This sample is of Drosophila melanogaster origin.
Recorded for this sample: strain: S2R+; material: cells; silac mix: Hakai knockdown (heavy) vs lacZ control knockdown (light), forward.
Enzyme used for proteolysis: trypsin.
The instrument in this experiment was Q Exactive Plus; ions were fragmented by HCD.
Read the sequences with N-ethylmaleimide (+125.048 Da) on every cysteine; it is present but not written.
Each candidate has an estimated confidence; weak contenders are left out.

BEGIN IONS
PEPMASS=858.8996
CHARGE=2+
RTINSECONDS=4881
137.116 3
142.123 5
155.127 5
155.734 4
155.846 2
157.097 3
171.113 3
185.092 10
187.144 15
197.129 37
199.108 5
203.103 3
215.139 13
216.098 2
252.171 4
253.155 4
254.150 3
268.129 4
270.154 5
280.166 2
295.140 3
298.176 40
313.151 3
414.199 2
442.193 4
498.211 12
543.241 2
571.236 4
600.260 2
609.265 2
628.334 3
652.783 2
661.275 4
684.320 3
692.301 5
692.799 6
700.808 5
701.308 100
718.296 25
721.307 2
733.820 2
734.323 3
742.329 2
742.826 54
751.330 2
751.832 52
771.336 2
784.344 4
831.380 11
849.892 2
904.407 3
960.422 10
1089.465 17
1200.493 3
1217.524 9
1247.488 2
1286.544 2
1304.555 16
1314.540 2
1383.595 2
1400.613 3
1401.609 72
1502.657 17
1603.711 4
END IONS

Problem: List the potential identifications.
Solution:
1. ITTPSQEELGYCDK[Label:13C(6)15N(2)] (0.99)

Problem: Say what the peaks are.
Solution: 137.116 y(1)-H2O+, 155.127 y(1)+, 157.097 internal PS-CO, 171.113 internal LG, 185.092 internal PS, 187.144 a(2)+, 197.129 b(2)-H2O+, 199.108 internal TP, 203.103 internal TT, 215.139 b(2)+, 216.098 internal SQ, 270.154 y(2)+, 295.140 internal PSQ-H2O, 298.176 b(3)-H2O+, 313.151 internal PSQ, 414.199 internal TPSQ, 442.193 internal PSQE, 498.211 y(3)+, 571.236 internal PSQEE, 600.260 y(9)-H2O++, 609.265 y(9)++, 628.334 b(6)+, 652.783 y(10)++, 661.275 y(4)+, 684.320 internal PSQEEL, 692.301 y(11)-H2O++, 692.799 y(11)-NH3++, 701.308 y(11)++, 718.296 y(5)+, 742.826 y(12)-H2O++, 751.832 y(12)++, 831.380 y(6)+, 849.892 p-H2O++, 960.422 y(7)+, 1089.465 y(8)+, 1200.493 y(9)-NH3+, 1217.524 y(9)+, 1286.544 y(10)-H2O+, 1304.555 y(10)+, 1383.595 y(11)-H2O+, 1401.609 y(11)+, 1502.657 y(12)+, 1603.711 y(13)+

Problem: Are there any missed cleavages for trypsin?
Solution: Count: 0.

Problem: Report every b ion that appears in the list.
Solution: b2 and b6.

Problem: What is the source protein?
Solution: T-complex protein 1 subunit theta (CCT8, Q7K3J0), residues 336 to 349.